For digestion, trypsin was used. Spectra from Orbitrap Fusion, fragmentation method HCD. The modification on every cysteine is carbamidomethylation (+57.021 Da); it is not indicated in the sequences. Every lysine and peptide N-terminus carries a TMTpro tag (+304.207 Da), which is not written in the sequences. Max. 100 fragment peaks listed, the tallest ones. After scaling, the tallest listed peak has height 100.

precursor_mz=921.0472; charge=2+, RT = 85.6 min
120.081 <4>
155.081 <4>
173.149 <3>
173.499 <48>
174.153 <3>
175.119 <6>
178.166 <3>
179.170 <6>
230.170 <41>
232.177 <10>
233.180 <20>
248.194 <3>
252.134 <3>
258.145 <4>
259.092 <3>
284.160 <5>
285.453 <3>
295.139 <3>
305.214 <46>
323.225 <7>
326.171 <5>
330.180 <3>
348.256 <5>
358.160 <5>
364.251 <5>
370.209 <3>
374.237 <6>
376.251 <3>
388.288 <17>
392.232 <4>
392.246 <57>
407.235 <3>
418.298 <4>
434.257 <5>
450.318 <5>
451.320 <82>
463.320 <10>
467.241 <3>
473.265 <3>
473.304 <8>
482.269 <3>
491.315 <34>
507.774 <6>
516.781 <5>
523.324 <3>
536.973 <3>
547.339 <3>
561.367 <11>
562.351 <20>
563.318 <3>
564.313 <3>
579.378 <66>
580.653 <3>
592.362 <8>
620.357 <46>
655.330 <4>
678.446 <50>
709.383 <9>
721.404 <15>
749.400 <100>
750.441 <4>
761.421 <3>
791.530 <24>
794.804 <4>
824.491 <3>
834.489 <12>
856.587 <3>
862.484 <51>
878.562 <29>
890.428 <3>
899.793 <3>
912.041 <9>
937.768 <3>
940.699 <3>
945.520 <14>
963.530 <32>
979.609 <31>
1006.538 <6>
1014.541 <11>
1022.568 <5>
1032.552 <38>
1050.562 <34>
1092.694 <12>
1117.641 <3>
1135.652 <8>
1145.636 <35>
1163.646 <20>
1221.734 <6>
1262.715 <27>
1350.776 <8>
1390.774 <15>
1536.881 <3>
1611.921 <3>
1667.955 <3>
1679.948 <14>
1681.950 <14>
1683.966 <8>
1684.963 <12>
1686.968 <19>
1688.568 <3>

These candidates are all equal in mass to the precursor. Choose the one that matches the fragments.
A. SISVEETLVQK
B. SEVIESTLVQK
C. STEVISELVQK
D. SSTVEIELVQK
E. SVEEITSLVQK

E

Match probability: 0.99
Matched peaks:
internal EE	259.092
whole tag	305.214
internal VEE	358.160
a1	364.251
b1	392.246
y1	451.320
a2	463.320
b2-H2O	473.304
b2	491.315
y2-H2O	561.367
y2-NH3	562.351
y2	579.378
a3	592.362
b3	620.357
y3	678.446
a4	721.404
b4	749.400
y4	791.530
a5	834.489
b5	862.484
y5	878.562
precursor-H2O^2+	912.041
b6-H2O	945.520
b6	963.530
y6	979.609
a7	1022.568
b7-H2O	1032.552
b7	1050.562
y7	1092.694
a8	1135.652
b8-H2O	1145.636
b8	1163.646
y8	1221.734
b9	1262.715
y9	1350.776
b10	1390.774